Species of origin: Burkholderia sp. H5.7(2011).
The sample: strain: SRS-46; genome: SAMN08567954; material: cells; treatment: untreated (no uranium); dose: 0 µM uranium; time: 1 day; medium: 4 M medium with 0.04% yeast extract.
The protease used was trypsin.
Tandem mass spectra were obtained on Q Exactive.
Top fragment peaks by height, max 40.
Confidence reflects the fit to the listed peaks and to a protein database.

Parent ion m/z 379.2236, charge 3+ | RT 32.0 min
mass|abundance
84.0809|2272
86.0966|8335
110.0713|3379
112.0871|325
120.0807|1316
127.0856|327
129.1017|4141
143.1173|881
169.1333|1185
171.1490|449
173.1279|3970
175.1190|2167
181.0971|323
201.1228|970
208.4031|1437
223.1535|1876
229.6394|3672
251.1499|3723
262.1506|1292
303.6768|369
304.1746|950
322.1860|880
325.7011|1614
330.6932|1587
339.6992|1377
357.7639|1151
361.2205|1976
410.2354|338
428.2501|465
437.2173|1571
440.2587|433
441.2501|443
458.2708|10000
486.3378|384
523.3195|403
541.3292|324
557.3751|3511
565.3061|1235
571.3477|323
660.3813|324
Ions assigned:
- 84.0809: Imm-K-NH3
- 86.0966: Imm-L/I
- 110.0713: Imm-H
- 112.0871: Imm-R-NH3
- 175.1190: y1
- 223.1535: a2
- 229.6394: y4++
- 251.1499: b2
- 262.1506: y2
- 304.1746: b3-H2O
- 322.1860: b3
- 330.6932: b6-H2O++
- 339.6992: b6++
- 361.2205: y3
- 428.2501: int LADK
- 437.2173: b4
- 440.2587: y4-H2O
- 441.2501: y4-NH3
- 458.2708: y4
- 565.3061: b5
- 571.3477: y5
- 660.3813: b6-H2O
Peptide candidates: {"HLADKLPVSR": "high"}
PTMs: none | Chemical formula: C50H86N16O14 | Bonds covered: 8 of 9 | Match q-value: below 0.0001 | Precursor neutral mass: 1134.649 Da | Order not shown by the fragments: H1-L2